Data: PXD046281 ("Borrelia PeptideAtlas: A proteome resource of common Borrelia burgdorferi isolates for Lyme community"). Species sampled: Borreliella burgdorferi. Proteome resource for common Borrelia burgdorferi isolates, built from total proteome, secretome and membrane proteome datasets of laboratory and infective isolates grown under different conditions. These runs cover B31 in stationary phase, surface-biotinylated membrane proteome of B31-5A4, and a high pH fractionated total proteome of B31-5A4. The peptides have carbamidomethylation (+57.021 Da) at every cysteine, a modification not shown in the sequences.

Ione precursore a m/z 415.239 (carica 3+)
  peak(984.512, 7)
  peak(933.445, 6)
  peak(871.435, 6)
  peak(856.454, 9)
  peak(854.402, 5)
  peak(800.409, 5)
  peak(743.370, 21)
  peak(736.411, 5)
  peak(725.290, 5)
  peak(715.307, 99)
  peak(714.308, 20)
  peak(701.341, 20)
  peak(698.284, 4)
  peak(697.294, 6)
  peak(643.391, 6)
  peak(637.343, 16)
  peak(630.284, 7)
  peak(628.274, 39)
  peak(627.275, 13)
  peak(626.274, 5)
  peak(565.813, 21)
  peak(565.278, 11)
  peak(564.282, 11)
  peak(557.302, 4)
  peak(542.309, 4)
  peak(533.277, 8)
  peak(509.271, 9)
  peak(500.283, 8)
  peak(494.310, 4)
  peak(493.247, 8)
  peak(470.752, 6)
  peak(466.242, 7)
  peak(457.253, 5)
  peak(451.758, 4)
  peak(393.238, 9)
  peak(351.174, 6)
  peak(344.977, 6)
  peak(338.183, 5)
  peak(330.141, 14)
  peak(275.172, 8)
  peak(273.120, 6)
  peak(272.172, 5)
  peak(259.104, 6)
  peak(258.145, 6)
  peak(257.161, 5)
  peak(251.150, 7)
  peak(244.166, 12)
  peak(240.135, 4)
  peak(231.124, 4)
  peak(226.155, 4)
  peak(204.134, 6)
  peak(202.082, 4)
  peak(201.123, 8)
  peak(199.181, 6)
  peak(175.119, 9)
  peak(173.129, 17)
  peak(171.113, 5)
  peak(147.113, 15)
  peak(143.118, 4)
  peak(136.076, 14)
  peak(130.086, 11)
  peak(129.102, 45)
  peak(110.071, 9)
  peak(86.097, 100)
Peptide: IQRTEN[+0.9840]LAGLK
Match confidence: 75%
Not ruled out: IQ[+0.9840]RTENLAGLK [20%]
Neutral mass: 1242.695 Da
Ion assignments (first sequence): 86.10 is L/I immonium; 129.10 is y1-18; 130.09 is y1-17; 147.11 is y1; 557.30 is y10-17(2+); 565.81 is y10(2+); 743.37 is b6; 856.45 is b7; 984.51 is b9